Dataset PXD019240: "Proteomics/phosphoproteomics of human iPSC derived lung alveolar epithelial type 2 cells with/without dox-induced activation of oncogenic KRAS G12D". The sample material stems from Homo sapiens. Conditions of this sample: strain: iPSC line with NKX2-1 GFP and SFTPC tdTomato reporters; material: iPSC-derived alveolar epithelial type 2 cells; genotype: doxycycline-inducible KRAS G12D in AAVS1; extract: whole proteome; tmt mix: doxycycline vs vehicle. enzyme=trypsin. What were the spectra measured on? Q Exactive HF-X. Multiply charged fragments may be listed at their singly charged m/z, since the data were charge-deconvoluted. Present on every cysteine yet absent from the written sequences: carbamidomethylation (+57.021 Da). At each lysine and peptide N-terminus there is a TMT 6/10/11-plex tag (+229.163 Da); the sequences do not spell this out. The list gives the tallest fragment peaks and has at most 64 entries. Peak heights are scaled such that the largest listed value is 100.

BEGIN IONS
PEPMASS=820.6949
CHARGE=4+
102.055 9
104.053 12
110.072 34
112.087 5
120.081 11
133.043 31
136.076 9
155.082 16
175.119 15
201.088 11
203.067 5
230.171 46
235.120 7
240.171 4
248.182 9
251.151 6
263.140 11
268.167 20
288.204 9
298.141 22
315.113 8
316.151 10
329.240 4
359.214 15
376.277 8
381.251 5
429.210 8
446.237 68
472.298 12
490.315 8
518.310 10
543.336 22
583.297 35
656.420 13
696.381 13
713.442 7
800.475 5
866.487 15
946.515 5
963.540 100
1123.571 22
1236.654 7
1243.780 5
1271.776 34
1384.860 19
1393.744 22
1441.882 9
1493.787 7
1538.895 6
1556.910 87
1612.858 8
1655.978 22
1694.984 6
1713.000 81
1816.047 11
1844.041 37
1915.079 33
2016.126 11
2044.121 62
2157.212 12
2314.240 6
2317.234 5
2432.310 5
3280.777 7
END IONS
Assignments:
  102.055 E immonium
  104.053 M immonium
  110.072 H immonium
  112.087 R-NH3 immonium
  133.043 C(cam) immonium
  155.082 int PG
  175.119 y_1+
  201.088 int AE
  230.171 intact tag
  235.120 int HP
  251.151 int LH
  268.167 int PGL
  315.113 int CPG
  359.214 b_1+
  381.251 int PGLL
  429.210 y_4-NH3+
  446.237 y_4+
  472.298 b_2+
  518.310 int PGLLH
  543.336 b_3+
  583.297 y_5+
  656.420 b_4+
  696.381 y_6+
  713.442 b_5+
  800.475 b_6+
  866.487 y_8+
  946.515 y_9-NH3+
  963.540 y_9+
  1123.571 y_10+
  1236.654 y_11+
  1243.780 a_8+
  1271.776 b_8+
  1384.860 b_9+
  1441.882 b_10+
  1538.895 b_11-H2O+
  1556.910 b_11+
  1655.978 b_12+
  1694.984 b_13-H2O+
  1713.000 b_13+
  1816.047 a_14+
  1844.041 b_14+
  1915.079 b_15+
  2016.126 a_16+
  2044.121 b_16+
  2157.212 b_17+
  2317.234 b_18+
Assignment: ELALGSNKLGDVGMAELCPGLLHPSSR
Confidence in the match: 99%
Runners-up: none in contention
Mods: only the fixed ones
Chemical formula: C136[13C]8H241N37[15N]2O43S2
Calculated monoisotopic mass: 3278.7521 Da
Mass error: -0.5 ppm
Intensity explained: 86%
Protein match: Ribonuclease inhibitor (RNH1, P13489)
Species: Homo sapiens
Observed mass: 3278.750 Da
Order taken from the database: N7-K8, G20-L21, P24-S26